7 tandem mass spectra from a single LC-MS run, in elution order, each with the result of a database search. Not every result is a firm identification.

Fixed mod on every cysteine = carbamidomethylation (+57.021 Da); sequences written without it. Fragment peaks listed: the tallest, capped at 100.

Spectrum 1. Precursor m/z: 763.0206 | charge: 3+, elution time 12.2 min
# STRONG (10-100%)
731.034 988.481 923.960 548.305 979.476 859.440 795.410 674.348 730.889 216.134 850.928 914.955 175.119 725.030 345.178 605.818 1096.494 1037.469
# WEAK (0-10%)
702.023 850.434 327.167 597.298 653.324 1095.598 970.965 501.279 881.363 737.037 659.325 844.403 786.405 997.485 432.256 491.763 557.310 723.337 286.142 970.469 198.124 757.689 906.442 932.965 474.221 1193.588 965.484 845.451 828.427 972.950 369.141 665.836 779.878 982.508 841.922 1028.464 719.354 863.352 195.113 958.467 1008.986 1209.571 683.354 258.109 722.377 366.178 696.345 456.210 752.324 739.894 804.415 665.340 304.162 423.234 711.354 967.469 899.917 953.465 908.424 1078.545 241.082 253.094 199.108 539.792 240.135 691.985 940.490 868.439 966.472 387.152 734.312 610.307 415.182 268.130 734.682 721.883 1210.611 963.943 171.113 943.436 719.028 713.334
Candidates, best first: none found

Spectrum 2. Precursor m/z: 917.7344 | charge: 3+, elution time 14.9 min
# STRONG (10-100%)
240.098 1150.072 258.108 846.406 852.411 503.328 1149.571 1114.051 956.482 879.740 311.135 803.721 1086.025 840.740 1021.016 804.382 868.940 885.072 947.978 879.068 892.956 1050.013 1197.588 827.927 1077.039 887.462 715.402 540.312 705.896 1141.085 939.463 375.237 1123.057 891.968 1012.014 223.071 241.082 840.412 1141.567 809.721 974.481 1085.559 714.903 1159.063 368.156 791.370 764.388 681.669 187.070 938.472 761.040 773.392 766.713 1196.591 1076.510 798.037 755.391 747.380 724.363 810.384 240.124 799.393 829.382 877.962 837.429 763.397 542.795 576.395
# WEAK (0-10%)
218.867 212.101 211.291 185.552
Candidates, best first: unknown

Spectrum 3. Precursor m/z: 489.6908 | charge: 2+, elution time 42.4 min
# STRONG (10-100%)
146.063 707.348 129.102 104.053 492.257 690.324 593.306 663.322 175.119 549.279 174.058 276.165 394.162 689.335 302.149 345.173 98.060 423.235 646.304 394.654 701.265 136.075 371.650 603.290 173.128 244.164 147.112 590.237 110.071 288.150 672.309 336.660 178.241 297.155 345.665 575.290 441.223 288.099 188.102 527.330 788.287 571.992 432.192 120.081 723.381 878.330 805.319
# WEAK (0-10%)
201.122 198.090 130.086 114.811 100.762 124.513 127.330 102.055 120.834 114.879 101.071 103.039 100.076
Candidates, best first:
- (+42.01)-MNTS(+79.97)FTR [90%]
Explained peaks: 175.12 y1 +R | 276.17 y2 +T | 423.24 y3 +F | 590.24 y4 +S(+79.97) | 805.32 y6 +NT | 174.06 b1 +(+42.01)-M | 288.10 b2 +N | 492.26 y4-H3PO4 | 593.31 y5-H3PO4 | 297.16 y5-H3PO4++ | 707.35 y6-H3PO4 | 788.29 y6-NH3 | 394.16 y6-H2O++ | 394.65 y6-NH3++ | 146.06 a1 | 104.05 immonium M | 120.08 immonium F

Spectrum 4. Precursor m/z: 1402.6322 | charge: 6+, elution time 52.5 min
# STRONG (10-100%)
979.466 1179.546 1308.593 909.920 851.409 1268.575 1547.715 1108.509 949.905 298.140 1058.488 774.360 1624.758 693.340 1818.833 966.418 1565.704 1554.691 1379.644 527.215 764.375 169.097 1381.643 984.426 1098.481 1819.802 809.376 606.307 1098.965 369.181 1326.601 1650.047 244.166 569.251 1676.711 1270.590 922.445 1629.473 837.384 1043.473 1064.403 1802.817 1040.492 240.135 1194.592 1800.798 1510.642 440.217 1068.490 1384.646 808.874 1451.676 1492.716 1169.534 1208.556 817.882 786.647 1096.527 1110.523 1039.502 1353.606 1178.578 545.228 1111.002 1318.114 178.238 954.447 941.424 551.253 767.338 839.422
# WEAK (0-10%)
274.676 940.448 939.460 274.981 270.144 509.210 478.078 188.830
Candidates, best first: no peptide assigned

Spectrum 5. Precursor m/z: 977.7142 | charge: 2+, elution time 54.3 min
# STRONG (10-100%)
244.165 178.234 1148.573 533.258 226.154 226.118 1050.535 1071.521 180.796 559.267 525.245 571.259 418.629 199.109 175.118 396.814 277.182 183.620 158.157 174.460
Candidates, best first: no reliable match

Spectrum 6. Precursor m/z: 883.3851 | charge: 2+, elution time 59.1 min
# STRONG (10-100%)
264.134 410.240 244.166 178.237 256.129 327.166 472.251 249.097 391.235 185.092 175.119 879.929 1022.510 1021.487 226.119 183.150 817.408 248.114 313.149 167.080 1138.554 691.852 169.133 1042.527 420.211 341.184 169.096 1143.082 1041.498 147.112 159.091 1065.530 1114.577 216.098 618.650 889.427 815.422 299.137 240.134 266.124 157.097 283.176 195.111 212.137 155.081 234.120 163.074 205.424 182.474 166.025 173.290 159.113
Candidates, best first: no peptide assigned

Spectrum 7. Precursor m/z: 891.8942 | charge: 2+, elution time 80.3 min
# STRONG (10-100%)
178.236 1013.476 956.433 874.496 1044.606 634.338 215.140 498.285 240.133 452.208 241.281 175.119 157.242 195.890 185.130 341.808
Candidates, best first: no confident match

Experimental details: The biological material was derived from Mus musculus. The sample was digested using trypsin. MS/MS on Orbitrap Fusion Lumos, fragmentation by HCD.